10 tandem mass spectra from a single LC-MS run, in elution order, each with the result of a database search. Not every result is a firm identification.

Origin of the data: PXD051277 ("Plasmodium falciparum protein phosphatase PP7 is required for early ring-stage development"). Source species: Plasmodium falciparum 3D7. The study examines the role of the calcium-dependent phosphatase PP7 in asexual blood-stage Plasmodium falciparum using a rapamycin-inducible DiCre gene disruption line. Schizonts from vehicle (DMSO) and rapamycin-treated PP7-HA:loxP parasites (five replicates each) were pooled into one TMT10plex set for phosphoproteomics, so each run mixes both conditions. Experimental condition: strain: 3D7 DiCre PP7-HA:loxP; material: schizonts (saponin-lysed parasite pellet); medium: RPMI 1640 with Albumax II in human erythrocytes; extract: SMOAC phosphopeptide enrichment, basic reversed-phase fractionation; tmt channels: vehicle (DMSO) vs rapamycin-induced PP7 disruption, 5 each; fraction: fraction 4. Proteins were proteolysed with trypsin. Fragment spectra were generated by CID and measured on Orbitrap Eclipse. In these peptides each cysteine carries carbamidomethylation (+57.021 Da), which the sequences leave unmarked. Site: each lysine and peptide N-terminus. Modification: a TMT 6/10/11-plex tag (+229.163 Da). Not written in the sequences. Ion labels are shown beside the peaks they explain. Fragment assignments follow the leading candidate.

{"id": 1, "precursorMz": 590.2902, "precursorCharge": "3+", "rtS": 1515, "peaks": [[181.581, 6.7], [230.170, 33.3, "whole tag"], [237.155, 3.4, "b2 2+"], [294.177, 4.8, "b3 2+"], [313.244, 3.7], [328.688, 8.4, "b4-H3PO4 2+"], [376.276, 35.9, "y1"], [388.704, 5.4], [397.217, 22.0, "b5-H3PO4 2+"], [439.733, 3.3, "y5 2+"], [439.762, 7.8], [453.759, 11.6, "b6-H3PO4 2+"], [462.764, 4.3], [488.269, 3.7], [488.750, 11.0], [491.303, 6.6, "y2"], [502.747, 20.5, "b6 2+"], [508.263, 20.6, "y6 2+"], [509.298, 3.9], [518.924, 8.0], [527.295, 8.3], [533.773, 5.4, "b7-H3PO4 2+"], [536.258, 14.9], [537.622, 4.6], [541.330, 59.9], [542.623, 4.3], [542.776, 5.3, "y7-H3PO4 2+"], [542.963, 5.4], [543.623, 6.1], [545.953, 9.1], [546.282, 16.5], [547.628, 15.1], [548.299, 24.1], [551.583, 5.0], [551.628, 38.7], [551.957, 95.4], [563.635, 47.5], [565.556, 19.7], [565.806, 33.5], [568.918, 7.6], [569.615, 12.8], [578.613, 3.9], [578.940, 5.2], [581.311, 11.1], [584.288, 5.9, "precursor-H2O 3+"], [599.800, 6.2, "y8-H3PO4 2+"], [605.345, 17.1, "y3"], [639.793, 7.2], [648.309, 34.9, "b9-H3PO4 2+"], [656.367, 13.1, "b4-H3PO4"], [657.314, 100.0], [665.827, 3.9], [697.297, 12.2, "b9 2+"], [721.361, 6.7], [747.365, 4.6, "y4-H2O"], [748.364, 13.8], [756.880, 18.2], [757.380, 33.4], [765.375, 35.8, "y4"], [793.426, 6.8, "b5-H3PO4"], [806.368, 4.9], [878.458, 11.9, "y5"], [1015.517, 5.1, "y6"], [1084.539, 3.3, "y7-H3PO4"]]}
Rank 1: SRNS(ph)HICNDK (very likely)
Share of listed intensity explained: 33%
Stretches of unproven order: S1-R2

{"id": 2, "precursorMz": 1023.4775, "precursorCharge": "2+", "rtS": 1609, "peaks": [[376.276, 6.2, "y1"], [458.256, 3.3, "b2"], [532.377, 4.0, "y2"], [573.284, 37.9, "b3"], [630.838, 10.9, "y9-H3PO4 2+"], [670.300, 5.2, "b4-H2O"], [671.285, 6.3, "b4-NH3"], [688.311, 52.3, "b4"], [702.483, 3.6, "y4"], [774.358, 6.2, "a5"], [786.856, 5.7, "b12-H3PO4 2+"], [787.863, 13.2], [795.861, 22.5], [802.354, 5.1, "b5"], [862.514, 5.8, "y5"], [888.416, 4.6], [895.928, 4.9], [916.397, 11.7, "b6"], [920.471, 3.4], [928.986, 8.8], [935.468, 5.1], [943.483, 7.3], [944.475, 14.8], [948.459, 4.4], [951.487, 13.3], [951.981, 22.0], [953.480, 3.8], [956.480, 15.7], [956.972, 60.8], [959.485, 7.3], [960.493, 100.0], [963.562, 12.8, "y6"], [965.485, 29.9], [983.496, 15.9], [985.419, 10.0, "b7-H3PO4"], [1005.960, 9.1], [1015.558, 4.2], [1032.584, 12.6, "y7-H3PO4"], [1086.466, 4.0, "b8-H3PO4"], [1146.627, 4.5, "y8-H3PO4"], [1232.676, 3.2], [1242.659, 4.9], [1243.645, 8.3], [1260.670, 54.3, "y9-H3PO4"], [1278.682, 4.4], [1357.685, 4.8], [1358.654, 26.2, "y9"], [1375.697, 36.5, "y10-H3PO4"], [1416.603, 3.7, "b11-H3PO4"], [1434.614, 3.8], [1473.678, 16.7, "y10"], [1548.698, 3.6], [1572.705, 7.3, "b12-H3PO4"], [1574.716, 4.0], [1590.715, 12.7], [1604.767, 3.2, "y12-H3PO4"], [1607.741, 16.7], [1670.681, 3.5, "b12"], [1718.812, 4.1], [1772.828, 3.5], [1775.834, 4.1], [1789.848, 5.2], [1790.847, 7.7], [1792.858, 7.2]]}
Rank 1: NNDDNNS(ph)TCAVRK (near certain)
Share of listed intensity explained: 43%
Stretches of unproven order: N1-N2, A10-V11

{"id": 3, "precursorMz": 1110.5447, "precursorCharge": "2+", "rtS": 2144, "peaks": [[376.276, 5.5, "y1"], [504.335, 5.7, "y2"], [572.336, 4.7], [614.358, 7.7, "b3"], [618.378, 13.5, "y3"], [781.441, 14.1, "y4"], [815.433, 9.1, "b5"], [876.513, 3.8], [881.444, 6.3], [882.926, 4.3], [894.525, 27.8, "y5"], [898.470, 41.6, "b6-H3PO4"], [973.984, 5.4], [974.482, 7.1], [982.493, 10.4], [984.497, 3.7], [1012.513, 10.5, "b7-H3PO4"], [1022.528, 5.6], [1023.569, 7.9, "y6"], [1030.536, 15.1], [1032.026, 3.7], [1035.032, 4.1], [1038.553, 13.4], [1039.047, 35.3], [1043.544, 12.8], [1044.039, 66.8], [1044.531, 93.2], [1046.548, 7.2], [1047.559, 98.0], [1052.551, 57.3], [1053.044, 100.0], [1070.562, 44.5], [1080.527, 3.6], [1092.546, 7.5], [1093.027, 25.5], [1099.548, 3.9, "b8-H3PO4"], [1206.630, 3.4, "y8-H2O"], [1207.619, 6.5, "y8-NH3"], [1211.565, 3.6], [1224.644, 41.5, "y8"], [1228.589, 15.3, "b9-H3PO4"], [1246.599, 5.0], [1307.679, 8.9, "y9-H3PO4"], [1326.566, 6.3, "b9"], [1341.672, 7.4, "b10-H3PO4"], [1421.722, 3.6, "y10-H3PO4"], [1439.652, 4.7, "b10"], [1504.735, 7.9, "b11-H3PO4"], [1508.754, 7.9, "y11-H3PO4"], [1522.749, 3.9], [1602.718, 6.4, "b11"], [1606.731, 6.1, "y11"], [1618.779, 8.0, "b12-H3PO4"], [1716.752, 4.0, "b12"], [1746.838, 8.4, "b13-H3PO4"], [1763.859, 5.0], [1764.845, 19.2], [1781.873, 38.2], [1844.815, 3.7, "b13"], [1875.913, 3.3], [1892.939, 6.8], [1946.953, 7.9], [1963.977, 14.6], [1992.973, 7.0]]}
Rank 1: NNRSNT(ph)NSELYNQK (likely) / NNRSNTNS(ph)ELYNQK (long shot)
The doubt is over which residue is modified.

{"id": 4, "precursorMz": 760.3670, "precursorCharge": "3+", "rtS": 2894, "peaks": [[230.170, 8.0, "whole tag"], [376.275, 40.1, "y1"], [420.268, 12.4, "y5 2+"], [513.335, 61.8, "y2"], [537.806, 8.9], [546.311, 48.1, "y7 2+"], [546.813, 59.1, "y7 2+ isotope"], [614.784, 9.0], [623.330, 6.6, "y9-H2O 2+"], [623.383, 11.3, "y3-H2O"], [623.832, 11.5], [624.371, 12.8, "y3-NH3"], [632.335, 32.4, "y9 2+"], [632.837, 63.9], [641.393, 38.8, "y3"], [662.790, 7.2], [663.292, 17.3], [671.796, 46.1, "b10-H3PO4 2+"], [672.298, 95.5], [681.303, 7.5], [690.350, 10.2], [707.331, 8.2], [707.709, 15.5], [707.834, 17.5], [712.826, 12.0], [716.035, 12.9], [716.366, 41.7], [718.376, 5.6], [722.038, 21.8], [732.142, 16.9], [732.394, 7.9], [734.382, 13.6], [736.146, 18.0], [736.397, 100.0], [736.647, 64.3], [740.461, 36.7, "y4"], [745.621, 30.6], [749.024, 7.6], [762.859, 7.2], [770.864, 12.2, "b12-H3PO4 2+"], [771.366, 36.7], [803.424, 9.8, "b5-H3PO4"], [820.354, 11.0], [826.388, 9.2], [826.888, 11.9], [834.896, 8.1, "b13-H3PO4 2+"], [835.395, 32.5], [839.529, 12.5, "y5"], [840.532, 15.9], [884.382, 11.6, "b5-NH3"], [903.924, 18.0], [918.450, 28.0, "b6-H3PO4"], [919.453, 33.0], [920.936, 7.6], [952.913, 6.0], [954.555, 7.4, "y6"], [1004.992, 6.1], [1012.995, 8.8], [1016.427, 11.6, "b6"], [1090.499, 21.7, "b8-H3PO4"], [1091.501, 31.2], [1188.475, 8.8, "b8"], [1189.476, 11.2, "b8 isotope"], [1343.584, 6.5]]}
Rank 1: INYNS(ph)DGDHDVVQHK (near certain)
Share of listed intensity explained: 39%
Stretches of unproven order: I1-D6, G7-D8

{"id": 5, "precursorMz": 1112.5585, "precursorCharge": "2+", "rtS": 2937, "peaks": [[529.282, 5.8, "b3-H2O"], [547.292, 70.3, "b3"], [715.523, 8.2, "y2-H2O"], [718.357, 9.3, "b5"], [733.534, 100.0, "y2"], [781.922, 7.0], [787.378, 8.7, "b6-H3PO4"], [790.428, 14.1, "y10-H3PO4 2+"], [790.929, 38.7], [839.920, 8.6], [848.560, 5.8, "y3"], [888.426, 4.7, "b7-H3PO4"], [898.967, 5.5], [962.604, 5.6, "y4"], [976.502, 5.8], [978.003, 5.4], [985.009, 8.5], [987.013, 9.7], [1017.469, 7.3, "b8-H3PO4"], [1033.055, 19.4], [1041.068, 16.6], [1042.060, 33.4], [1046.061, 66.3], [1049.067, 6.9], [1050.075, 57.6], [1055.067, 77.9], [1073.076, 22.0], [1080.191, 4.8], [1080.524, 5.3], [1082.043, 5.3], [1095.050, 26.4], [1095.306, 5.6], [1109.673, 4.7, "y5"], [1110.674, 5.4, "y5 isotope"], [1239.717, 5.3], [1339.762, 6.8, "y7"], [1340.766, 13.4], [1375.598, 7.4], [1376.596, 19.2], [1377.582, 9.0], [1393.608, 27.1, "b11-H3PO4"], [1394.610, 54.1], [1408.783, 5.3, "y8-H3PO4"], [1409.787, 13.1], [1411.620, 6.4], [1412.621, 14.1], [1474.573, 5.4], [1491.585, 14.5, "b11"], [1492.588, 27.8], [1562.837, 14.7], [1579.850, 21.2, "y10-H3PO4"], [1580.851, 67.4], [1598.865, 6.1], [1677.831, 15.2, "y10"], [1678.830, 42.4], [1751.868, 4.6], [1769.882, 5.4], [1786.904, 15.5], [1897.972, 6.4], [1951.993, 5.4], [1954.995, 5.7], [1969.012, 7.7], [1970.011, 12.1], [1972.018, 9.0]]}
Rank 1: TTDGNS(ph)TEFNDKK (near certain)
Share of listed intensity explained: 29%
Stretches of unproven order: T1-D3, G4-N5, T7-E8

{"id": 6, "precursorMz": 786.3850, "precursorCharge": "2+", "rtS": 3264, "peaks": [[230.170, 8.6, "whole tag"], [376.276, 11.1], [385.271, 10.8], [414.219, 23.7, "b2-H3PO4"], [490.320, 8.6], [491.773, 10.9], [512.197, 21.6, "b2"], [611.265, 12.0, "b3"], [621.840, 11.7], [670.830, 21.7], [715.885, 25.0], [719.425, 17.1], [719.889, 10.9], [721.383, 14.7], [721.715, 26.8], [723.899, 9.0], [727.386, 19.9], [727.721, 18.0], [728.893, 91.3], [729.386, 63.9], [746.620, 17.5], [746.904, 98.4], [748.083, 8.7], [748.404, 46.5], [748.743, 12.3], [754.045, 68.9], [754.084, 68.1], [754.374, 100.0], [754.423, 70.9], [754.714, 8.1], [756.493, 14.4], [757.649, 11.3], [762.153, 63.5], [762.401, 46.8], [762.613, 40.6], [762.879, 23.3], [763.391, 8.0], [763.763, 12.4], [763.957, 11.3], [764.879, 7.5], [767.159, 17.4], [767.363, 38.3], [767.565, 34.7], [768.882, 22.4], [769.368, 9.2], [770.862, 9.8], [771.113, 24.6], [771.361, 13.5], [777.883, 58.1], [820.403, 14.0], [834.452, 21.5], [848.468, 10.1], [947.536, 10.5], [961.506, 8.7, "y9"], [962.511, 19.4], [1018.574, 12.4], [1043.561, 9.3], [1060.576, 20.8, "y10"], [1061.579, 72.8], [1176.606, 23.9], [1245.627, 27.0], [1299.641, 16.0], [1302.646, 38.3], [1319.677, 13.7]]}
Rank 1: S(ph)DVNVTTNGISR (very likely)
Share of listed intensity explained: 6%
Stretches of unproven order: S1-D2, N4-R12

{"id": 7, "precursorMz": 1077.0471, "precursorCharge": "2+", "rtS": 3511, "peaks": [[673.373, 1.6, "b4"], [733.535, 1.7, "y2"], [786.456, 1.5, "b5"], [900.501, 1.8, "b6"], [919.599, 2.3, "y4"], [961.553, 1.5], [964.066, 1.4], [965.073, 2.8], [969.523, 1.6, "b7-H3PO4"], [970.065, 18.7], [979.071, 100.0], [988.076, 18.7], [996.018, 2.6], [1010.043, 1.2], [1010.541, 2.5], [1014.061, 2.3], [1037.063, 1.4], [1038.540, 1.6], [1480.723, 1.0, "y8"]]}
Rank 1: NETVLNS(ph)S(ph)GEKK (very likely)
Share of listed intensity explained: 7%
Stretches of unproven order: N1-V4, G9-E10

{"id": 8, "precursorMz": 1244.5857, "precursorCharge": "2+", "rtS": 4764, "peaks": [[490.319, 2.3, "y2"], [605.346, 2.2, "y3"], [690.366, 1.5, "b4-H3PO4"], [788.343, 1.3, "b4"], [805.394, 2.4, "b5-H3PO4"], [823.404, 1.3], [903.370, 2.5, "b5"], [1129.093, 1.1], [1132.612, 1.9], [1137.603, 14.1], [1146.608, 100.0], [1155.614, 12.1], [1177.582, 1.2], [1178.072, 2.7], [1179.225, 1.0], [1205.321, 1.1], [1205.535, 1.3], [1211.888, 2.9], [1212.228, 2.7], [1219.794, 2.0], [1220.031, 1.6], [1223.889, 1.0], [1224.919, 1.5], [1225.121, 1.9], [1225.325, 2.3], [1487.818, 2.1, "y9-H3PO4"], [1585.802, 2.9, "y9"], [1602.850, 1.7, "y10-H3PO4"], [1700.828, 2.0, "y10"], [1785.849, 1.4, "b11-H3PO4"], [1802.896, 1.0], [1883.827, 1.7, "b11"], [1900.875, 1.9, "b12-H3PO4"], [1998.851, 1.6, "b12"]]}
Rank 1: LYS(ph)DDNKLNS(ph)DDNK (very likely)
Share of listed intensity explained: 15%
Stretches of unproven order: L1-D4, N6-D11, N13-K14

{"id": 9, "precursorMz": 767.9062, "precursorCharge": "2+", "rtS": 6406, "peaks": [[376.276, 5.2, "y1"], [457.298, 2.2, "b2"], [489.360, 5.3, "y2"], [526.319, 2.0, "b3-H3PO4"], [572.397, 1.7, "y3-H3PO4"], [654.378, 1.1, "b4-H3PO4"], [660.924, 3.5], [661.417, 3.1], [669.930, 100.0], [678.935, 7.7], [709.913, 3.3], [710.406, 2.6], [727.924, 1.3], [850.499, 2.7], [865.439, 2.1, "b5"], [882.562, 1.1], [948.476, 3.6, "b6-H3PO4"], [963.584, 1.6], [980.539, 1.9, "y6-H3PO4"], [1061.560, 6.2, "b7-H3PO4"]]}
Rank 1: NIS(ph)QIT(ph)IK (near certain)
Share of listed intensity explained: 20%
Stretches of unproven order: N1-I2, S3-I5

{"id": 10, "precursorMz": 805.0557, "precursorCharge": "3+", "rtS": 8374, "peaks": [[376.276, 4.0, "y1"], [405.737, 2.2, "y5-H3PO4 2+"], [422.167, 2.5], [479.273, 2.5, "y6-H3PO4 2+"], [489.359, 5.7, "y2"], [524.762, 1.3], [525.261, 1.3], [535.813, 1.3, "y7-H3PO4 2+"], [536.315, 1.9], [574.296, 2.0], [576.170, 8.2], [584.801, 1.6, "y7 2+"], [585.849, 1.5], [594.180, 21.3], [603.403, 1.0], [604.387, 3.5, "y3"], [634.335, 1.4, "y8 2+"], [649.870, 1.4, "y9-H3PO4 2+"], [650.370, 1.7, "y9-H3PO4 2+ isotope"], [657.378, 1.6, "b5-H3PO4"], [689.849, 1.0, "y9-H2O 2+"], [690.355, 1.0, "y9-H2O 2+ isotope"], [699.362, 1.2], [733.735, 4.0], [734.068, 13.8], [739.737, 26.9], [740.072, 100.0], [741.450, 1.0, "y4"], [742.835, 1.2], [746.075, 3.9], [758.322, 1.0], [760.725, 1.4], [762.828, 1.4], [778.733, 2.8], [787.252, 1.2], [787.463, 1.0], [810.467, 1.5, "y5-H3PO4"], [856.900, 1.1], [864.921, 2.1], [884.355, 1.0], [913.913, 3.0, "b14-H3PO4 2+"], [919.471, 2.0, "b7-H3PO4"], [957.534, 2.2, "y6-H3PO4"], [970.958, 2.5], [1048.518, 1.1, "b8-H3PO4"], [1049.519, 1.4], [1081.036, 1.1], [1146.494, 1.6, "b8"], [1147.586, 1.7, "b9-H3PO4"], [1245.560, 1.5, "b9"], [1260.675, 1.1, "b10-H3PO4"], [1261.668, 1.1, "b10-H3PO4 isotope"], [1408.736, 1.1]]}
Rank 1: TSGLS(ph)FDEVLFS(ph)HDIK (toss-up) / TS(ph)GLSFDEVLFS(ph)HDIK (long shot) / T(ph)SGLSFDEVLFS(ph)HDIK (long shot)
The doubt is over which residue is modified.